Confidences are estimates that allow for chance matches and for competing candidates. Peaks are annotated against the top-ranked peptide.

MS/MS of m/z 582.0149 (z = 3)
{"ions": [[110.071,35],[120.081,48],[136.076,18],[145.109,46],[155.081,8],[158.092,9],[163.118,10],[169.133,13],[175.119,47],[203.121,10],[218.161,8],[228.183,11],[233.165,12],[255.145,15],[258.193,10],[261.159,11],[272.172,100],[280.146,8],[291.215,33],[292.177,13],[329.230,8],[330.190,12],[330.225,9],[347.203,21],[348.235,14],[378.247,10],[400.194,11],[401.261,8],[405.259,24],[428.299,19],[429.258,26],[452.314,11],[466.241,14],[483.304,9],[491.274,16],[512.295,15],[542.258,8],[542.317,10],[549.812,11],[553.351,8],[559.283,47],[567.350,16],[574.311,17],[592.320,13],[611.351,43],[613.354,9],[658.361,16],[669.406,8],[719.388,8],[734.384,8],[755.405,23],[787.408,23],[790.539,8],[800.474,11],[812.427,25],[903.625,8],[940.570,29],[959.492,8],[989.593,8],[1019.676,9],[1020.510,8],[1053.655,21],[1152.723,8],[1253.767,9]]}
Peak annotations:
y1: 175.119
y2: 272.172
y5: 611.351
y7: 940.570
y8: 1053.655
y9: 1152.723
y10: 1253.767
b1: 292.177
b3: 491.274
b4: 592.320
b8++: 567.350
y1-NH3: 158.092
y2-NH3: 255.145
b4-H2O: 574.311
imm. F: 120.081
tag ion: 145.109
Interpretation: [iTRAQ4plex]-FAQTVIGK[iTRAQ4plex]PIEPR (prob. 99%)
Modifications: an iTRAQ 4-plex tag on the N-terminus and an iTRAQ 4-plex tag on K8
Calculated mass: 1743.0287 Da
Precursor mass error: -3.3 ppm
Bond coverage: 8 of 12
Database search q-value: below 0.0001
Taxon: Mus musculus
Precursor neutral mass: 1743.023 Da

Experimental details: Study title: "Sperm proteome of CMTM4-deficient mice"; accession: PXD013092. Sample: Mus musculus. Recorded for this sample: material: sperm; itraq mix: Cmtm4 knockout and wild type. Digest: trypsin. Instrument for these spectra: Q Exactive.